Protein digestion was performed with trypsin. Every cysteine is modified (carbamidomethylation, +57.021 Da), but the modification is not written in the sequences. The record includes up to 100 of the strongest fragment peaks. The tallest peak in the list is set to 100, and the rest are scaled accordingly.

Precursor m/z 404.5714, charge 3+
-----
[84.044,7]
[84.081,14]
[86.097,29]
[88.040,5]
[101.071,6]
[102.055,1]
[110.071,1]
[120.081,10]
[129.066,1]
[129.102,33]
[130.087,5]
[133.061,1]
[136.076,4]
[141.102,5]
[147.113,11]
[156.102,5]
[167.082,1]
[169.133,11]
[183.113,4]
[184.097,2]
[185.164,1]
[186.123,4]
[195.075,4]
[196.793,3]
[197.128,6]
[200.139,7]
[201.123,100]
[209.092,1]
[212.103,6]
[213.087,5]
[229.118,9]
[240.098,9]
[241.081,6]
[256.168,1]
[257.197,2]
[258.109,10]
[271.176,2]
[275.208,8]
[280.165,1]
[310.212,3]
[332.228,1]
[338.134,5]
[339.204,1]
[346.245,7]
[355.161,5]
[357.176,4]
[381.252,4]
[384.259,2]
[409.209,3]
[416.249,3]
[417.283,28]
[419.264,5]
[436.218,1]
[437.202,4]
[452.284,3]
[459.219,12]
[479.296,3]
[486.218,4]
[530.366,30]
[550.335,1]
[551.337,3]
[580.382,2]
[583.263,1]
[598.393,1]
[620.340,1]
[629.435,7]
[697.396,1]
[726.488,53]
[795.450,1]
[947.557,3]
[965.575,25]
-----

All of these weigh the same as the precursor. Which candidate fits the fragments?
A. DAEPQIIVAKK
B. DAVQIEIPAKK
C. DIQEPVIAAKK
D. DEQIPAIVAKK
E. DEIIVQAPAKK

Option: C; peptide: DIQEPVIAAKK. Number of matched b and y ions: 3 for A, 3 for B, 10 for C, 7 for D and 3 for E.

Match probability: 0.99
Peak labels:
mz,ion
84.04,E-H2O immonium
84.08,K-NH3 immonium
86.10,L/I immonium
88.04,a1+
101.07,Q immonium
102.06,E immonium
129.10,y1-H2O+
130.09,y1-NH3+
147.11,y1+
169.13,internal-PV-CO
197.13,internal-PV
200.14,internal-AK
201.12,a2+
229.12,b2+
240.10,internal-QE-H2O
256.17,internal-IAA
257.20,y2-H2O+
258.11,internal-QE
271.18,internal-AAK
275.21,y2+
310.21,internal-PVI
346.25,y3+
355.16,internal-QEP
357.18,b3+
381.25,internal-PVIA
384.26,internal-IAAK
417.28,y4+
419.26,y8-H2O++
452.28,internal-PVIAA
486.22,b4+
530.37,y5+
580.38,internal-PVIAAK
629.44,y6+
726.49,y7+
965.58,y9-H2O+
Further peaks fit a co-eluting peptide: KSSLPFAFGKK (3+), giving y3+ 332.23, b4+ 416.25, y4+ 479.30, y5+ 550.34